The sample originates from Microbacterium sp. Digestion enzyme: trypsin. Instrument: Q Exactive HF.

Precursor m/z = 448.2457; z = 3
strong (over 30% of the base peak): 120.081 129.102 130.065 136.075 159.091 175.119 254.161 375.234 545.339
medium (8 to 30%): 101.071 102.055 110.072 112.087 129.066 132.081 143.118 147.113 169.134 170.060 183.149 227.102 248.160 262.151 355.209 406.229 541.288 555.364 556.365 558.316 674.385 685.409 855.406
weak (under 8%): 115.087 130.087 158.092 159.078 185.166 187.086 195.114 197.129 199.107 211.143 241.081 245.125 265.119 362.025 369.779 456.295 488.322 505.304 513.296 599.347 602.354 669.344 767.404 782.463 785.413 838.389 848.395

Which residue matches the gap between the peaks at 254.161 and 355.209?
They sit 101.048 apart, and that matches threonine (T) (residue mass 101.048).

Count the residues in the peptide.
A total of 11 residues.

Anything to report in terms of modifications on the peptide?
No modifications to list.

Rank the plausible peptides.
RPTWQEGILSR
Certainty: firm, 99%

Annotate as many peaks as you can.
101.071	imm Q
102.055	imm E
112.087	imm R-NH3
158.092	y1-NH3
159.091	imm W
175.119	y1
245.125	y2-NH3
254.161	b2
262.151	y2
355.209	b3
375.234	y3
488.322	y4
513.296	a4
541.288	b4
545.339	y5
669.344	b5
674.385	y6
785.413	y7-NH3
838.389	b7-NH3
855.406	b7

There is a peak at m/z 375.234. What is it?
m/z 375.234 is assigned as y3, that is, the last 3 residues (LSR), charge 1+.